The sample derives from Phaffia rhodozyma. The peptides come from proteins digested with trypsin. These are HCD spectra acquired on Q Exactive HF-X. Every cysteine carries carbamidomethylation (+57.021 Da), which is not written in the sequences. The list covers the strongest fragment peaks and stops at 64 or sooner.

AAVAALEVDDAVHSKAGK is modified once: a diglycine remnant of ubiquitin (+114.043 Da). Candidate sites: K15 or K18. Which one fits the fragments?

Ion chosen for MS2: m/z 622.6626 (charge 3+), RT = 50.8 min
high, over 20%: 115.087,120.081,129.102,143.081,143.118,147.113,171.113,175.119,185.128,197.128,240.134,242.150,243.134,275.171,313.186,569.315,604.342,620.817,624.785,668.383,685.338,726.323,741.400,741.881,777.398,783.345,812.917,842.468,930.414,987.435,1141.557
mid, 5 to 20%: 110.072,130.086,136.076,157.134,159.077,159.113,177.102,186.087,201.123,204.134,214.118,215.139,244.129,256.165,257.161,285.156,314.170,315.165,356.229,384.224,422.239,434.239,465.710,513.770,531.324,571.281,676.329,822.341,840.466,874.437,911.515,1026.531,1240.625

K15 is the modified position, so the peptide reads AAVAALEVDDAVHSK(gg)AGK. K15, not K18, is consistent with y1 at 147.113, y2 at 204.134 and y3 at 275.171.

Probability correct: 99%
Peaks accounted for: imm. H = 110.072; a2 = 115.087; y1-H2O = 129.102; y1-NH3 = 130.086; b2 = 143.081; internal AV-CO = 143.118; y1 = 147.113; internal AL-CO = 157.134; internal AV = 171.113; internal AL = 185.128; y2 = 204.134; internal LE-CO = 215.139; b3 = 242.150; internal LE = 243.134; internal AAL = 256.165; y3-H2O = 257.161; y3 = 275.171; b4 = 313.186; internal ALE = 314.170; a5 = 356.229; b5 = 384.224; y9^2+ = 513.770; y10^2+ = 571.281; y5 = 604.342; y11^2+ = 620.817; y12-H2O^2+ = 676.329; y12^2+ = 685.338; y6 = 741.400; y13^2+ = 741.881; y14^2+ = 777.398; y15^2+ = 812.917; y7 = 840.466; y9 = 1026.531; y10 = 1141.557; y11 = 1240.625
Apparently also in the isolation window: ASVGFGGSCFQK/2 at m/z 622.79, with b2 = 159.077; b4 = 315.165; y3 = 422.239; y6 = 726.323; y7 = 783.345; y8 = 930.414; y9 = 987.435